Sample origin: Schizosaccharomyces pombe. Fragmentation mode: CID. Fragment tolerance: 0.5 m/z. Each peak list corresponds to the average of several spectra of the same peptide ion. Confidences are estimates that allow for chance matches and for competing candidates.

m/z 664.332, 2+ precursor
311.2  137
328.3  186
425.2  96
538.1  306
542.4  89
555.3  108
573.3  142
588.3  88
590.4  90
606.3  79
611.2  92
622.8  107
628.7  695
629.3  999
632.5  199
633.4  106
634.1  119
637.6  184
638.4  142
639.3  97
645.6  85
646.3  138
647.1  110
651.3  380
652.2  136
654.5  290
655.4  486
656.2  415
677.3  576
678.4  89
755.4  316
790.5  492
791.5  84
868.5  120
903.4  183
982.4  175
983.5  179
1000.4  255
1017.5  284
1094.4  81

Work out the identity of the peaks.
[(590.4, "y5"), (677.3, "y6"), (790.5, "y7"), (903.4, "y8"), (1017.5, "y9"), (311.2, "b2"), (425.2, "b3"), (538.1, "b4"), (651.3, "b5"), (1094.4, "b9"), (573.3, "y5-NH3"), (1000.4, "y9-NH3"), (634.1, "b5-NH3"), (655.4, "precursor-H2O^2"), (652.2, "b5 iso1"), (678.4, "y6 iso1"), (791.5, "y7 iso1")]

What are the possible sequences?
M(+15.99)YNLISNLESK 99%